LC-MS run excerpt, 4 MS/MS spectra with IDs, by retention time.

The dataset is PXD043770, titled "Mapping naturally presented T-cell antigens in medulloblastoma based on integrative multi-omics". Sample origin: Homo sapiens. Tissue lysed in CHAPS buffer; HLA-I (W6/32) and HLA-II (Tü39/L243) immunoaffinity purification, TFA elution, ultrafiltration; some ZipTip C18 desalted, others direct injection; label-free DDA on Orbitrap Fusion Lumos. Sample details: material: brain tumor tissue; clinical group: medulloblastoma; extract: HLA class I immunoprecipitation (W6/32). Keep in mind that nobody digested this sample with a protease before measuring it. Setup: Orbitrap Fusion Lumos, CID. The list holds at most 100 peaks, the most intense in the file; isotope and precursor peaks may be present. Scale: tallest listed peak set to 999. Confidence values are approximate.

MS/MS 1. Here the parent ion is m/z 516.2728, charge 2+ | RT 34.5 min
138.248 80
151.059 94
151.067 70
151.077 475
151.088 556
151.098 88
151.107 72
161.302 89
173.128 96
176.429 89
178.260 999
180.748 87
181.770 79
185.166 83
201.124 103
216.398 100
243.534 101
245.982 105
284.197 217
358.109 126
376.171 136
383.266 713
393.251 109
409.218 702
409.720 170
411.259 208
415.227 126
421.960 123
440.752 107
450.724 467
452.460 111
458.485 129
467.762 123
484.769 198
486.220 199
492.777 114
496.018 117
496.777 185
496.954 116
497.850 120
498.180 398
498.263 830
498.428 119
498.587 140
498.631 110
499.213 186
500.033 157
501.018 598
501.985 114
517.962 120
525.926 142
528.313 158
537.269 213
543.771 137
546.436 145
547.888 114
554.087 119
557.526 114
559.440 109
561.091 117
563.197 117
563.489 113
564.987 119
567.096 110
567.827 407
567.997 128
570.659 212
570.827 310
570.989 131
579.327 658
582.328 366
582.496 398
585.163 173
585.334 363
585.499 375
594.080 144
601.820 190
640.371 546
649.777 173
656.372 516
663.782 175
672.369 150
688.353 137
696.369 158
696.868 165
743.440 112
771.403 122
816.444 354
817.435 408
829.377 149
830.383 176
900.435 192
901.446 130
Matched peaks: 376.171 (y3) | 415.227 (b4) | 450.724 (b8 2+) | 486.220 (y4-H2O) | 528.313 (b5) | 656.372 (b6) | 688.353 (y6) | 771.403 (b7) | 816.444 (y7) | 900.435 (b8) | 901.446 (b8 isotope)
ID: SQKAIQDEI 90%
Modified residues: none
Calculated mass: 1030.5295 Da
Protein match: Mitotic spindle assembly checkpoint protein MAD2A (MAD2L1, Q13257)
Measured neutral mass: 1030.531 Da
Residues whose order the peaks leave open: S1-Q2

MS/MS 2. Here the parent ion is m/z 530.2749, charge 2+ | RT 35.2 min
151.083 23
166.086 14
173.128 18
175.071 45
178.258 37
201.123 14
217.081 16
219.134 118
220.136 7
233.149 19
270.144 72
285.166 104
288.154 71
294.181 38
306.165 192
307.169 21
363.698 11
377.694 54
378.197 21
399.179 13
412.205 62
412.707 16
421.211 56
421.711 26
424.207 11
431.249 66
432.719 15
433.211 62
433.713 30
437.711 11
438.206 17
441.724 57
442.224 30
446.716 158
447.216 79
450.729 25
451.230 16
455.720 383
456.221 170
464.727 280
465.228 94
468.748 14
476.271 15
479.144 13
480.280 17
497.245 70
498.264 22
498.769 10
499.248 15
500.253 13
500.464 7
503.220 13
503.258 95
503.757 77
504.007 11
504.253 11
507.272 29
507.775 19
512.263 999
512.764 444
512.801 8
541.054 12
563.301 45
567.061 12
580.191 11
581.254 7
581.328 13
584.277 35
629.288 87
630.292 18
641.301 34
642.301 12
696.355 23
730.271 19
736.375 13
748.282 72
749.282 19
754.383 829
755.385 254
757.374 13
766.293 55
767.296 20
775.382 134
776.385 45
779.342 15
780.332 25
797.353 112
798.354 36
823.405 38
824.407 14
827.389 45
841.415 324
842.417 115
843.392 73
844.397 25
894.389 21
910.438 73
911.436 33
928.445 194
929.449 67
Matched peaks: 175.071 (int(SS)) | 201.123 (y2-H2O) | 219.134 (y2) | 220.136 (y2 isotope) | 285.166 (b2) | 288.154 (y3-H2O) | 306.165 (y3) | 307.169 (y3 isotope) | 377.694 (b7 2+) | 378.197 (b7 2+ isotope) | 412.205 (b8-H2O 2+) | 412.707 (b8-H2O 2+ isotope) | 421.211 (b8 2+) | 421.711 (b8 2+ isotope) | 455.720 (b9-H2O 2+) | 456.221 (b9-H2O 2+ isotope) | 464.727 (b9 2+) | 465.228 (b9 2+ isotope) | 476.271 (y5) | 497.245 (b4) | 563.301 (y6) | 584.277 (b5) | 641.301 (b6) | 642.301 (b6 isotope) | 736.375 (b7-H2O) | 754.383 (b7) | 755.385 (b7 isotope) | 757.374 (y8-H2O) | 775.382 (y8) | 776.385 (y8 isotope) | 823.405 (b8-H2O) | 824.407 (b8-H2O isotope) | 841.415 (b8) | 842.417 (b8 isotope) | 910.438 (b9-H2O) | 911.436 (b9-H2O isotope) | 928.445 (b9) | 929.449 (b9 isotope)
ID: RQPDSGISSI 99%
Modified residues: none
Calculated mass: 1058.5356 Da
Protein match: Dolichyl-diphosphooligosaccharide--protein glycosyltransferase subunit 1 (RPN1, P04843)
Measured neutral mass: 1058.535 Da
Residues whose order the peaks leave open: R1-Q2, P3-D4

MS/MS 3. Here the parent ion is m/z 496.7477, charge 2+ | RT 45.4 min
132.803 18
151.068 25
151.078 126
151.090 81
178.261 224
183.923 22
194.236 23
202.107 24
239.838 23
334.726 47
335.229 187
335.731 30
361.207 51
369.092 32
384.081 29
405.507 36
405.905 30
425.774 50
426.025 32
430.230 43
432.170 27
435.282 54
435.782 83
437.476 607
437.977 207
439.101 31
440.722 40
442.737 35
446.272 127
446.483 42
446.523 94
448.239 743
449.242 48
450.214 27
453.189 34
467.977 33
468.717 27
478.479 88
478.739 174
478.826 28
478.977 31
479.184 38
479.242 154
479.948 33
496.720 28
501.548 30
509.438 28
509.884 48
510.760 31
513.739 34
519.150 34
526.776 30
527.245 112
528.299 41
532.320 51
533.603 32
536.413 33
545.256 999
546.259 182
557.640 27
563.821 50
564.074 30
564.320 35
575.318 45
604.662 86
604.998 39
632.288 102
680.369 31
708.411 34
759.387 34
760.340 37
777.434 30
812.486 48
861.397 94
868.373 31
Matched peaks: 361.207 (y3) | 430.230 (y4-H2O) | 432.170 (b4) | 448.239 (y4) | 449.242 (y4 isotope) | 527.245 (b5-H2O) | 545.256 (b5) | 546.259 (b5 isotope) | 632.288 (b6) | 759.387 (y7-H2O) | 760.340 (b7) | 861.397 (b8)
ID: SQTDLSQTI 90%; SQTDLSQIT 5%
Different peptides fit this precursor.
Modified residues: none
Calculated mass: 991.4822 Da
Protein match: Torsin-1A-interacting protein 1 (TOR1AIP1, Q5JTV8)
Measured neutral mass: 991.481 Da
Residues whose order the peaks leave open: S1-D4

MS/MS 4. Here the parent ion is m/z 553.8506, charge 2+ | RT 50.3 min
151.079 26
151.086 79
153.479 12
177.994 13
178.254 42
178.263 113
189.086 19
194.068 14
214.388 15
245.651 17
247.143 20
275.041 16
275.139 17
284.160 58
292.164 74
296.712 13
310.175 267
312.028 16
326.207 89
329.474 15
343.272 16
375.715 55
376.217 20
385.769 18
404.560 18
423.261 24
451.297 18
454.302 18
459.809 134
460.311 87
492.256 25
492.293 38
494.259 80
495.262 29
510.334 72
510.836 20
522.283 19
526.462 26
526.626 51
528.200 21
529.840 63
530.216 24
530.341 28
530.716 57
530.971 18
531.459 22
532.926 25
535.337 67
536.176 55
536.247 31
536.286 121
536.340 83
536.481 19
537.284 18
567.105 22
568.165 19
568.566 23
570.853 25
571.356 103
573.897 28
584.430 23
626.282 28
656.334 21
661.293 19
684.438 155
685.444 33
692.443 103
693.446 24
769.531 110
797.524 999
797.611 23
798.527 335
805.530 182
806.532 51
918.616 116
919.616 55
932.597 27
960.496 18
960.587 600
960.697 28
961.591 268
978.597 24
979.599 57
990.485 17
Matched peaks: 189.086 (b2) | 284.160 (b3-H2O) | 292.164 (y2-H2O) | 310.175 (y2) | 423.261 (y3) | 451.297 (y7-NH3 2+) | 459.809 (y7 2+) | 460.311 (y7 2+ isotope) | 510.334 (y8 2+) | 510.836 (y8 2+ isotope) | 536.340 (y4) | 571.356 (b5) | 684.438 (b6) | 685.444 (b6 isotope) | 692.443 (y5) | 693.446 (y5 isotope) | 769.531 (a7) | 797.524 (b7) | 798.527 (b7 isotope) | 805.530 (y6) | 806.532 (y6 isotope) | 918.616 (y7) | 919.616 (y7 isotope) | 932.597 (a8) | 960.587 (b8) | 961.591 (b8 isotope)
ID: STLLRIIYK 99%
Modified residues: none
Calculated mass: 1105.6859 Da
Protein match: Endothelin receptor type B (EDNRB, P24530)
Measured neutral mass: 1105.687 Da
Residues whose order the peaks leave open: none